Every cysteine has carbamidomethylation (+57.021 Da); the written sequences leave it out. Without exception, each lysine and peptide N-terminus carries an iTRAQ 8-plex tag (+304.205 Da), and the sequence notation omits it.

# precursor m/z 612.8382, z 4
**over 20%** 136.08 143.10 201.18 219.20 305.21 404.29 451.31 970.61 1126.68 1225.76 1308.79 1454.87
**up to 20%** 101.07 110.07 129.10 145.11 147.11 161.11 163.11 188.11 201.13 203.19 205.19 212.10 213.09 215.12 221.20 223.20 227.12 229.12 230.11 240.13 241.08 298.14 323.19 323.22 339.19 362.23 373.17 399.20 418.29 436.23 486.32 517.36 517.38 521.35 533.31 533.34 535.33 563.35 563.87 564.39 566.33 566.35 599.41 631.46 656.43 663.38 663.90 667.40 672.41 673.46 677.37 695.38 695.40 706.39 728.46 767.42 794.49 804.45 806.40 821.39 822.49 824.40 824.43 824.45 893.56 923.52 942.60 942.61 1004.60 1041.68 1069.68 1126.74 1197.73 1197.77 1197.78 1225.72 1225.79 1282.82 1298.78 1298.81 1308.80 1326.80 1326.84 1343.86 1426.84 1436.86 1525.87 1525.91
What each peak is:
int(PAE)	298.14
whole tag	305.21
y3-H2O 2+	339.19
b1	404.29
y1	451.31
b2	517.36
b7 2+	535.33
y2	566.35
b3-NH3	656.43
b10 2+	663.90
b3	673.46
y3-H2O	677.37
y3	695.38
y4	824.43
a6	942.60
b6	970.61
a7	1041.68
b7	1069.68
b8	1126.68
b9	1225.76
a10	1298.81
b10-H2O	1308.80
b10	1326.80
b11-H2O	1436.86
b11	1454.87
b12	1525.91
Proposed sequence: VIRPAEVGVTQAVEEDK
Match confidence: 99%
Monoisotopic mass: 2447.3845 Da; Precursor mass error: -24.8 ppm; Explained intensity: 42%; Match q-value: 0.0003; Measured neutral mass: 2447.324 Da; Order not fixed by the main ion series: P4-E6

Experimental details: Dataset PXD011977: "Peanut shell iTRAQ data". Taxon: Arachis hypogaea. Proteolysis was carried out with trypsin. Analysis was carried out on TripleTOF 5600.